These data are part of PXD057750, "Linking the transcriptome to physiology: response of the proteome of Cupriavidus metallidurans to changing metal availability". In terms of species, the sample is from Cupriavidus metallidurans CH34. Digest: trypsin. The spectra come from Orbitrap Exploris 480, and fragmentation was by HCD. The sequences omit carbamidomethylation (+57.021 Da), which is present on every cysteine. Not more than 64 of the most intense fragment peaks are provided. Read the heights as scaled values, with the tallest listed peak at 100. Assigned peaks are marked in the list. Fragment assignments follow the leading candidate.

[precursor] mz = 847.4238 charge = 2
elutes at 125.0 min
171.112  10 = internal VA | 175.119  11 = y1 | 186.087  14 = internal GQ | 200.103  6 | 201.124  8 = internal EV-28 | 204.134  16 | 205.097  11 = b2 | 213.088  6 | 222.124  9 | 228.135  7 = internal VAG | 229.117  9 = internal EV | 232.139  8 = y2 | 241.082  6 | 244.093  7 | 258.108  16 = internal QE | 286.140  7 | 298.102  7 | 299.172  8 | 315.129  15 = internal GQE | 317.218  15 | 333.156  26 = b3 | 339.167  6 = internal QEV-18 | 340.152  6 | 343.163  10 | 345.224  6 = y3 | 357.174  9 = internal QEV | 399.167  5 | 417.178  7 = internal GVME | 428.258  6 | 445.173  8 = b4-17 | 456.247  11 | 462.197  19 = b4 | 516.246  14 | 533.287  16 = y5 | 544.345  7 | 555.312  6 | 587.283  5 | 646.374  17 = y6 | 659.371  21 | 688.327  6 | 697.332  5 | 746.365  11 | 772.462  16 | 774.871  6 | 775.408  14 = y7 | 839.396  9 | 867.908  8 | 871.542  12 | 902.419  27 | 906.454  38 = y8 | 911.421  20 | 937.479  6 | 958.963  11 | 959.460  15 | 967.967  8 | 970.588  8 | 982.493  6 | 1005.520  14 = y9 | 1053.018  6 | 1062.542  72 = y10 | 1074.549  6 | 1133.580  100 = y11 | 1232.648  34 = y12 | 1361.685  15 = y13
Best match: FGQEVAGVMELGMLGR
Chance of being right: 99%
Modifications: none | Chemical formula: C73H120N20O22S2 | Calculated mass: 1692.8327 Da | Taxon: Cupriavidus metallidurans | Precursor neutral mass: 1692.833 Da | Stretches of unproven order: F1-G2, G12-M13